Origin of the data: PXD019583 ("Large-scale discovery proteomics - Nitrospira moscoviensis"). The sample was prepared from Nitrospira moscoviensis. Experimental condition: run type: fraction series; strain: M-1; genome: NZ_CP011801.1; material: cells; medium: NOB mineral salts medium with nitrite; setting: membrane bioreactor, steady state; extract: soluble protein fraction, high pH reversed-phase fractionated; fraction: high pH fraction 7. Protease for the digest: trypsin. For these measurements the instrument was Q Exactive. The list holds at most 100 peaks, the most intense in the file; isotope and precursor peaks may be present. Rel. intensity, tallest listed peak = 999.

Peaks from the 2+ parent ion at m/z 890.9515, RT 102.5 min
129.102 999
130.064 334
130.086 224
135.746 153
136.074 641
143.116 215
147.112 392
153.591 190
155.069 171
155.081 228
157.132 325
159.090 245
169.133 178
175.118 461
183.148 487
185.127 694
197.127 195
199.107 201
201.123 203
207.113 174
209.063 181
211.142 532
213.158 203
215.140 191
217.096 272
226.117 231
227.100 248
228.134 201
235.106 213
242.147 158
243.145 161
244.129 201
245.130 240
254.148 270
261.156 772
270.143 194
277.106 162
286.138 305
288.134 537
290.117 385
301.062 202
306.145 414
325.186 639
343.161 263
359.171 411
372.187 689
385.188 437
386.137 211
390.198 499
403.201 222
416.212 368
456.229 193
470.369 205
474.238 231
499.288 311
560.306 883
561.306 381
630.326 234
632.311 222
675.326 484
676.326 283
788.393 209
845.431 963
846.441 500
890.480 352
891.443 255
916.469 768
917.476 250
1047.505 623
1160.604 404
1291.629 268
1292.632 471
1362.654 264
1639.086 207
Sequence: LAFSAMLMAGLDGIENK - 0.99
Modifications: none | Formula: C78H129N19O24S2 | Precursor error: -0.8 ppm | Intensity explained: 52% | Bonds covered: 12 of 16 | Protein: Glutamine synthetase (glnA, A0A0K2G9R8) | Location: 369-385 | Organism: Nitrospira moscoviensis | Measured neutral mass: 1779.888 Da | Cleavage: one end was not made by the enzyme
Peak identities:
129.102: y(1)-H2O
130.086: y(1)-NH3
147.112: y(1)
157.132: a(2)
185.127: b(2)
242.147: internal AGL
243.145: y(2)-H2O
244.129: y(2)-NH3
261.156: y(2)
286.138: internal GLD
288.134: internal AFS-H2O
290.117: internal SAM
306.145: internal AFS
343.161: internal GLDG
372.187: y(3)-H2O
390.198: y(3)
403.201: internal SAML
560.306: y(5)
561.306: y(5) M+1
675.326: y(6)
676.326: y(6) M+1
845.431: y(8)
846.441: y(8) M+1
916.469: y(9)
917.476: y(9) M+1
1047.505: y(10)
1160.604: y(11)
1291.629: y(12)
1362.654: y(13)